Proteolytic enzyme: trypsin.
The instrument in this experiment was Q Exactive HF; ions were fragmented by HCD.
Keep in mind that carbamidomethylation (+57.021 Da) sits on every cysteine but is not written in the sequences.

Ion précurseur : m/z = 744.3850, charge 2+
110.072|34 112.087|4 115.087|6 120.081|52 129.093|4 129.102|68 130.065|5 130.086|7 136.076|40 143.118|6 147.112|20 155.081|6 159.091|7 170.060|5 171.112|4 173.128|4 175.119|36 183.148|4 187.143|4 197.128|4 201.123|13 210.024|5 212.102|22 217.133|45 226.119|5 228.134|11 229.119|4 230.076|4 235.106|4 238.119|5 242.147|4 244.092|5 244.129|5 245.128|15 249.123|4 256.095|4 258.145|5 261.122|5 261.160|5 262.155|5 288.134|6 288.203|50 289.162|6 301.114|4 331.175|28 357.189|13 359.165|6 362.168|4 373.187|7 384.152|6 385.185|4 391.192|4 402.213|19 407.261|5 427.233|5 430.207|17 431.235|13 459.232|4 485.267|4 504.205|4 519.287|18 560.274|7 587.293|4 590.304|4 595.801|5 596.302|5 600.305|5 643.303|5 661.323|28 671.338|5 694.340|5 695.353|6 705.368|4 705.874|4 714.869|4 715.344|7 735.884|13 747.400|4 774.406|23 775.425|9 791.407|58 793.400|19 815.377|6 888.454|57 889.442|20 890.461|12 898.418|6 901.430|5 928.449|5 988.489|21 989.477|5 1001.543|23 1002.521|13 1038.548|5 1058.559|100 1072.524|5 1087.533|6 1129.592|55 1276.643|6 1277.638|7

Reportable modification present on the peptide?
Modifications to report: none.

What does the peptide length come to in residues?
It has 14 residues.

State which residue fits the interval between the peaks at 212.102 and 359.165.
gap=147.063; residue=phenylalanine (F); residue mass=147.068

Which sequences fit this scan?
GGPFAGLNLTEQQR
Confidence: near certain, 99%

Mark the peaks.
1058.559 y9 | 888.454 y7 | 1129.592 y10 | 120.081 imm. F | 175.119 y1 | 331.175 a4 | 661.323 y5 | 1001.543 y8 | 774.406 y6 | 212.102 b3 | 402.213 a5 | 430.207 b5 | 431.235 y3 | 373.187 internal GPFA | 560.274 y4 | 1277.638 y11+i | 359.165 b4 | 1276.643 y11 | 643.303 y5-H2O | 600.305 b7 | 112.087 imm. R-NH3 | 242.147 internal AGL